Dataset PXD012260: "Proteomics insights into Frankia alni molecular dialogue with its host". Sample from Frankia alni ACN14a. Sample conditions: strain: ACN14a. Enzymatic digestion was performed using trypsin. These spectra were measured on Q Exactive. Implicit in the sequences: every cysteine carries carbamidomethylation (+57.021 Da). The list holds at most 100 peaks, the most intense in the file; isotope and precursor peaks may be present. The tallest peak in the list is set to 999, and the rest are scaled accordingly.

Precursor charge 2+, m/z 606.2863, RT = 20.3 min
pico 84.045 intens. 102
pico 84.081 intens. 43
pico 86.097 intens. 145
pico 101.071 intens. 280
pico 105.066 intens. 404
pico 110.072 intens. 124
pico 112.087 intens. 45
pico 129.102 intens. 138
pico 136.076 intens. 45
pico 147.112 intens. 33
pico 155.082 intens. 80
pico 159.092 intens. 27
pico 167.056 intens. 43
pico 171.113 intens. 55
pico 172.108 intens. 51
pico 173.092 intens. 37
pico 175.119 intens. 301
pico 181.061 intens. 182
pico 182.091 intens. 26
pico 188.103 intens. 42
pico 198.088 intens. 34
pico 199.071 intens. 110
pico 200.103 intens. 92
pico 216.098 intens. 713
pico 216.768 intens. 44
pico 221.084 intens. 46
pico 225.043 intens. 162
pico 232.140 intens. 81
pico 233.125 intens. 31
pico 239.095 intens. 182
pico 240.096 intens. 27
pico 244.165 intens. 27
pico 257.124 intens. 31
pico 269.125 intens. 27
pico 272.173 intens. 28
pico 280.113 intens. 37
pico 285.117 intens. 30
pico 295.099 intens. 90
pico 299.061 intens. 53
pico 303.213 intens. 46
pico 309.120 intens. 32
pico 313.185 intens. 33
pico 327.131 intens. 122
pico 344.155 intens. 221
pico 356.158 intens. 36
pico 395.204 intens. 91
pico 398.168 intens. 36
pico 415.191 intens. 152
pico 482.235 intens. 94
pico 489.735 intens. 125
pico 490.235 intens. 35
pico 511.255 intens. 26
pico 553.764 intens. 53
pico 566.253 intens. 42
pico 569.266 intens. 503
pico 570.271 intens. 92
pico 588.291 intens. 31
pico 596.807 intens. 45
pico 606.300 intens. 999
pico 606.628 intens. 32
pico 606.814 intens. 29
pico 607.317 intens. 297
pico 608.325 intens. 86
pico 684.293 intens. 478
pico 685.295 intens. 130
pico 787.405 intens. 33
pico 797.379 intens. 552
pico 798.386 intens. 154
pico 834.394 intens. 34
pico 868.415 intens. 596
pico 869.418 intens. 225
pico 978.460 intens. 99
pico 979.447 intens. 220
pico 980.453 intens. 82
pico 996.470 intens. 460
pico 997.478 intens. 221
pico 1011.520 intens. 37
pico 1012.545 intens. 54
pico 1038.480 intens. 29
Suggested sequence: SQQALDSSYGR
Posterior probability: 99%
Molecular formula: C49H78N16O20
Monoisotopic mass: 1210.5578 Da
Matched intensity: 64%
Species: Frankia alni
Measured neutral mass: 1210.558 Da
Residues whose order the peaks leave open: S1-Q2
Assignments: 84.045 immonium Q-NH3, 86.097 immonium L/I, 101.071 immonium Q, 112.087 immonium R-NH3, 136.076 immonium Y, 172.108 internal QA-CO, 175.119 y1, 188.103 a2, 198.088 b2-H2O, 199.071 b2-NH3, 200.103 internal QA, 216.098 b2, 232.140 y2, 257.124 internal QQ, 313.185 internal QAL, 327.131 b3-NH3, 344.155 b3, 395.204 y3, 398.168 b4-NH3, 415.191 b4, 482.235 y4, 489.735 y9-H2O++, 490.235 y9-H2O++ 13C, 511.255 b5-NH3, 553.764 y10-H2O++, 569.266 y5, 570.271 y5 13C, 684.293 y6, 685.295 y6 13C, 797.379 y7, 798.386 y7 13C, 868.415 y8, 869.418 y8 13C, 978.460 y9-H2O, 979.447 y9-NH3, 980.453 y9-NH3 13C, 996.470 y9, 997.478 y9 13C